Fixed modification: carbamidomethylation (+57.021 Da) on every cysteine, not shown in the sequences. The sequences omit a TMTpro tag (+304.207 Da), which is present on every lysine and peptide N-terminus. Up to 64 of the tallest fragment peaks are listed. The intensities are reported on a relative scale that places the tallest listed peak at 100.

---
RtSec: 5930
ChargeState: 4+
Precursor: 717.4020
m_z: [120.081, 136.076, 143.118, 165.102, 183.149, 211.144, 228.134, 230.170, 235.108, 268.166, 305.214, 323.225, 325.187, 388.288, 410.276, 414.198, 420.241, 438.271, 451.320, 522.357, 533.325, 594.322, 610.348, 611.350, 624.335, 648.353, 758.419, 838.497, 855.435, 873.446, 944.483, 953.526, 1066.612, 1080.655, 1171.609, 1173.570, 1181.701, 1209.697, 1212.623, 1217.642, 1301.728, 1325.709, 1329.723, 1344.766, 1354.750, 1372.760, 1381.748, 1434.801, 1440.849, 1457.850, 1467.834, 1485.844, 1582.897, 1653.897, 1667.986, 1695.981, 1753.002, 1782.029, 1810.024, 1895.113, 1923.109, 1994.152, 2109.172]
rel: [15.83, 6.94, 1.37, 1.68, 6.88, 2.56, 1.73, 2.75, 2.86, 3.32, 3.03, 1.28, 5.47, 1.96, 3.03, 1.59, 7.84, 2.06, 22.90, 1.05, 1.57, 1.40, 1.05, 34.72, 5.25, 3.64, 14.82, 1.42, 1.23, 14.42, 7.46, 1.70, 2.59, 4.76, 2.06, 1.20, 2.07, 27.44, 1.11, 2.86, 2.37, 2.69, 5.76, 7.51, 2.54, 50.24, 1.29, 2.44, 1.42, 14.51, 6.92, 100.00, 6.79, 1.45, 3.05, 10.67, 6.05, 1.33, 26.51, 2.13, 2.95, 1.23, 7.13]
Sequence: N(+0.98)LDKEYLPIGGLADFCK
Reliability: 0.99
Other possibilities: n/a
Mods: deamidation on N1
Chemical formula: C112[13C]21H211N23[15N]6O37S
Intensity explained: 90%
Cleavages seen: 16 of 16
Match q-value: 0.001
Neutral mass: 2865.579 Da
Order not shown by the fragments: none
Fragment annotation:
y(1) +K	451.320
y(2) +C	611.350
y(3) +F	758.419
y(4) +D	873.446
y(5) +A	944.483
y(8) +GGL	1171.609
y(10) +PI	1381.748
b(1) +N(+0.98)	420.241
b(2) +L	533.325
b(3) +D	648.353
b(4) +K	1080.655
b(5) +E	1209.697
b(6) +Y	1372.760
b(7) +L	1485.844
b(8) +P	1582.897
b(9) +I	1695.981
b(10) +G	1753.002
b(11) +G	1810.024
b(12) +L	1923.109
b(13) +A	1994.152
b(14) +D	2109.172
y(2)-NH3	594.322
y(4)-H2O	855.435
b(6)-H2O	1354.750
b(7)-H2O	1467.834
a(5)	1181.701
a(6)	1344.766
a(7)	1457.850
a(9)	1667.986
a(11)	1782.029
a(12)	1895.113
int LP-CO	183.149
int LP	211.144
int IGG	228.134
int PIG	268.166
int PIGG	325.187
int PIGGL	438.271
int KEYL	838.497
Imm-F	120.081
Imm-Y	136.076
intact tag	305.214

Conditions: The origin of the sample is Rattus norvegicus. Conditions of this sample: material: hippocampus; time: young adult (8 weeks old at start); tmt mix: ethanol gavage and water gavage rats; fraction: 6. Proteolysis was carried out with trypsin. Which instrument? Q Exactive HF.